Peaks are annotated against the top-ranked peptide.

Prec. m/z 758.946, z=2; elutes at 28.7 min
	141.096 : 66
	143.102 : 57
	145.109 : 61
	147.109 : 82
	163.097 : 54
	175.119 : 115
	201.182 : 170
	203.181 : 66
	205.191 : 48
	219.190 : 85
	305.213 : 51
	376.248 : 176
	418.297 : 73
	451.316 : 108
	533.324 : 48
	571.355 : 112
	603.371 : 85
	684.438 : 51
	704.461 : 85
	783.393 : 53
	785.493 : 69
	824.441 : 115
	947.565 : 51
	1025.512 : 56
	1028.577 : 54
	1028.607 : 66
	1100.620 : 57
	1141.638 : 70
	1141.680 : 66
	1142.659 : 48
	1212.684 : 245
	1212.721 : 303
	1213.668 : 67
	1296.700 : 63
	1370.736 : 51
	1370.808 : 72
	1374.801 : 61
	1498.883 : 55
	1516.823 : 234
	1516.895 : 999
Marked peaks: y1 +R at 175.119; y5 at 571.355; y6 +L at 684.438; y7 +T at 785.493; y9 +NE at 1028.577; y10 +L at 1141.638; b1 +[iTRAQ8plex]-A at 376.248; b3 +LN at 603.371; b8 at 1142.659; b9-NH3 at 1212.684; p at 1516.895; intact tag at 305.213
Peptide candidates:
1. [iTRAQ8plex]-ALNETLPVSLR (prob. 99%)
PTMs: an iTRAQ 8-plex tag on the N-terminus | Chemical formula: C60[13C]7H117N18[15N]O20 | Monoisotopic mass: 1515.8927 Da | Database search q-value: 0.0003 | Source protein: Fmu (Sun) domain-containing protein (TEU_04375, A0A097QT33) | Residues: 173-183 | Precursor neutral mass: 1515.877 Da | Residues whose order the peaks leave open: P7-V8, S9-L10

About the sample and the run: The sample under study is from Thermococcus eurythermalis. Cells lysed in urea/thiourea/CHAPS, reduced, alkylated, acetone precipitated, trypsin digested, 8-plex iTRAQ labelled, pooled, SCX fractionated into 20 fractions; nano-LC C18 35 min gradient, TripleTOF 5600 IDA. Experimental condition: strain: A501; material: cells; medium: Thermococcales rich medium; genome: CP008887-CP008888. The digest was prepared with trypsin. The spectra were recorded on TripleTOF 5600.